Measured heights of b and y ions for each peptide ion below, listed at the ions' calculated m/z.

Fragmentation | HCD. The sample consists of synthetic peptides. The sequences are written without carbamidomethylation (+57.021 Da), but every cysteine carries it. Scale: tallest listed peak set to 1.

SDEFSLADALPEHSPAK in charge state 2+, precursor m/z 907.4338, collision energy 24
(147.113 0.020) [y1]
(203.066 0.050) [b2]
(315.203 0.150) [y3]
(332.109 0.190) [b3]
(402.235 0.130) [y4]
(479.177 0.130) [b4]
(539.294 0.070) [y5]
(566.209 0.100) [b5]
(568.291 0.020) [y11^2+]
(624.833 0.030) [y12^2+]
(668.336 0.220) [y6]
(679.293 0.130) [b6]
(741.883 0.200) [y14^2+]
(750.330 0.130) [b7]
(765.389 1.000) [y7]
(806.404 0.220) [y15^2+]
(865.357 0.120) [b8]
(878.473 0.260) [y8]
(936.395 0.190) [b9]
(949.510 0.310) [y9]
(1049.479 0.170) [b10]
(1064.537 0.550) [y10]
(1135.574 0.690) [y11]
(1248.658 0.200) [y12]
(1335.690 0.210) [y13]
(1412.633 0.070) [b13]
(1482.759 0.050) [y14]
(1499.665 0.080) [b14]
(1667.755 0.030) [b16]

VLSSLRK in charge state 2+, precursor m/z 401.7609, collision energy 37
(147.113 0.180) [y1]
(213.160 0.100) [b2]
(295.685 0.020) [y5^2+]
(303.214 0.030) [y2]
(352.227 0.020) [y6^2+]
(416.298 0.030) [y3]
(503.330 0.130) [y4]
(590.362 1.000) [y5]
(703.446 0.250) [y6]

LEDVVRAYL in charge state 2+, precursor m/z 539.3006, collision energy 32
(132.102 0.040) [y1]
(243.134 0.220) [b2]
(295.165 0.020) [y2]
(358.161 0.140) [b3]
(457.229 0.010) [b4]
(522.303 0.090) [y4]
(621.372 0.250) [y5]
(712.399 0.030) [b6]
(720.440 0.220) [y6]
(783.436 0.060) [b7]
(835.467 1.000) [y7]
(946.499 0.090) [b8]
(964.510 0.340) [y8]

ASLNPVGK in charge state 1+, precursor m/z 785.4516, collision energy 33
(147.113 0.020) [y1]
(159.076 0.030) [b2]
(204.134 0.220) [y2]
(272.160 0.070) [b3]
(303.203 0.060) [y3]
(386.203 0.200) [b4]
(400.255 1.000) [y4]
(483.256 0.110) [b5]
(514.298 0.160) [y5]
(582.325 0.060) [b6]
(627.382 0.030) [y6]
(639.346 0.030) [b7]
(714.414 0.020) [y7]

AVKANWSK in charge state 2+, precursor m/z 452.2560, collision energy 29
(147.113 0.290) [y1]
(171.113 0.230) [b2]
(234.145 0.190) [y2]
(299.208 0.020) [b3]
(367.203 0.760) [y6^2+]
(370.245 0.050) [b4]
(416.737 0.180) [y7^2+]
(420.224 0.100) [y3]
(484.288 0.020) [b5]
(534.267 0.190) [y4]
(605.304 0.840) [y5]
(670.367 0.040) [b6]
(733.399 1.000) [y6]
(757.399 0.050) [b7]
(832.468 0.040) [y7]

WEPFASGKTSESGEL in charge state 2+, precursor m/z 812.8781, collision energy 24
(261.145 0.010) [y2]
(316.129 0.240) [b2]
(405.198 0.020) [y4]
(631.287 0.040) [b5]
(655.317 1.000) [y13^2+]
(718.320 0.020) [b6]
(719.838 0.020) [y14^2+]
(747.331 0.050) [b14^2+]
(907.437 0.050) [y9]
(994.469 0.110) [y10]
(1065.506 0.120) [y11]
(1212.574 0.050) [y12]
(1220.558 0.020) [b11]
(1309.627 0.350) [y13]

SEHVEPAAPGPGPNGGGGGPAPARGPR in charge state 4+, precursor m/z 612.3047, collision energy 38
(175.119 0.380) [y1]
(272.172 0.070) [y2]
(329.193 0.150) [y3]
(354.141 0.710) [b3]
(411.193 0.050) [b8^2+]
(439.897 0.280) [y15^3+]
(453.209 0.390) [b4]
(468.262 0.140) [y10^2+]
(491.255 0.400) [y17^3+]
(496.773 0.210) [y11^2+]
(510.262 0.160) [y18^3+]
(525.284 0.300) [y12^2+]
(542.613 0.190) [y19^3+]
(553.794 0.920) [y13^2+]
(582.252 0.700) [b5]
(610.816 0.530) [y14^2+]
(653.384 0.060) [y6]
(659.342 0.830) [y15^2+]
(687.853 1.000) [y16^2+]
(736.379 0.440) [y17^2+]
(750.342 0.280) [b7]
(764.890 0.580) [y18^2+]
(813.416 0.270) [y19^2+]
(821.379 0.340) [b8]
(975.453 0.060) [b10]

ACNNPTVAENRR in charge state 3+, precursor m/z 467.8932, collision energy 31
(175.119 0.030) [y1]
(223.135 0.020) [y3^2+]
(232.075 0.120) [b2]
(323.175 0.020) [y5^2+]
(346.118 0.010) [b3]
(372.709 0.020) [y6^2+]
(423.233 0.040) [y7^2+]
(445.263 0.020) [y3]
(471.759 0.510) [y8^2+]
(528.781 0.240) [y9^2+]
(585.802 1.000) [y10^2+]
(645.343 0.020) [y5]
(665.818 0.180) [y11^2+]
(942.512 0.010) [y8]

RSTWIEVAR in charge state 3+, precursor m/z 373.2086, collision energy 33
(173.116 0.030) [y3^2+]
(175.119 0.670) [y1]
(244.140 0.060) [b2]
(246.156 0.250) [y2]
(266.137 0.030) [b4^2+]
(345.188 0.310) [b3]
(345.224 0.400) [y3]
(474.267 1.000) [y4]
(531.267 0.780) [b4]
(587.351 0.210) [y5]
(644.352 0.130) [b5]
(773.394 0.040) [b6]

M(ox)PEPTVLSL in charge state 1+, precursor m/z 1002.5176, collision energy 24
(245.095 0.110) [b2]
(374.138 0.240) [b3]
(431.286 0.020) [y4]
(471.191 0.010) [b4]
(572.238 0.190) [b5]
(629.387 0.990) [y6]
(671.307 0.830) [b6]
(758.429 0.170) [y7]
(784.391 1.000) [b7]
(855.482 0.040) [y8]
(871.423 0.320) [b8]

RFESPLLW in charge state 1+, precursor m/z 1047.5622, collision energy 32
(304.177 0.210) [b2]
(318.181 0.170) [y2]
(433.219 1.000) [b3]
(520.251 0.380) [b4]
(528.318 0.350) [y4]
(730.388 0.250) [b6]
(843.472 0.700) [b7]